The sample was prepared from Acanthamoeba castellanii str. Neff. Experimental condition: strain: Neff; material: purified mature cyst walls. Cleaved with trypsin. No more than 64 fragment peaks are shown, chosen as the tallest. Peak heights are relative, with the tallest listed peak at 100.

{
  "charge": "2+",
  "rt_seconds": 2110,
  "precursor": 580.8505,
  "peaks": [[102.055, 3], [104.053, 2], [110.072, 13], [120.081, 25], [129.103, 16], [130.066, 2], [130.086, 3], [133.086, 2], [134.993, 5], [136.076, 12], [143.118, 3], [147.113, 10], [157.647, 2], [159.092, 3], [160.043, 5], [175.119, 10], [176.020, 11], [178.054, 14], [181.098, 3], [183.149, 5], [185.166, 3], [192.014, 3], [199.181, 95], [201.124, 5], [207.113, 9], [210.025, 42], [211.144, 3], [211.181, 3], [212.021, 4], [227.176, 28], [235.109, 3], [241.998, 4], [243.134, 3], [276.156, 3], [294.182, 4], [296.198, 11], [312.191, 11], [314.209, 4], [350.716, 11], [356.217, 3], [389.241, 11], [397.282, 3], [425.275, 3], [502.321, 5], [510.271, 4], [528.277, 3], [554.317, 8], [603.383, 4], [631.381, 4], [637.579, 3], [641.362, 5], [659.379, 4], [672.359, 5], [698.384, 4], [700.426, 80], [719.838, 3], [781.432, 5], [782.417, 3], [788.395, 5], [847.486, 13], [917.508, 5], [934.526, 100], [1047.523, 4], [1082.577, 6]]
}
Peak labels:
147.113  y1 +K
276.156  y2 +E
389.241  y3 +L
502.321  y4 +L
700.426  y6 +PT
350.716  y6^2
847.486  y7 +F
934.526  y8 +S
227.176  b2 +LL
314.209  b3 +S
659.379  b6 +FPT
129.103  y1-H2O
130.086  y1-NH3
917.508  y8-NH3
296.198  b3-H2O
641.362  b6-H2O
199.181  a2
631.381  a6
201.124  int(LS)
207.113  int(SF-CO)
235.109  int(SF)
243.134  int(LE)
294.182  int(PTL-H2O)
312.191  int(PTL)
356.217  int(LLE)
425.275  int(PTLL)
554.317  int(PTLLE)
102.055  immonium E
120.081  immonium F
Rank 1: LLSFPTLLEK
Estimated confidence: 99%
Mods: none
Elemental formula: C56H93N11O15
Calculated mass: 1159.6853 Da
Backbone bonds with an ion: 7 of 9
Source protein: ATPase ASNA1 homolog (ACA1_290910, L8HKV9)
Location: 160-169
Organism: Acanthamoeba castellanii
Measured neutral mass: 1159.686 Da
Residues whose order the peaks leave open: P5-T6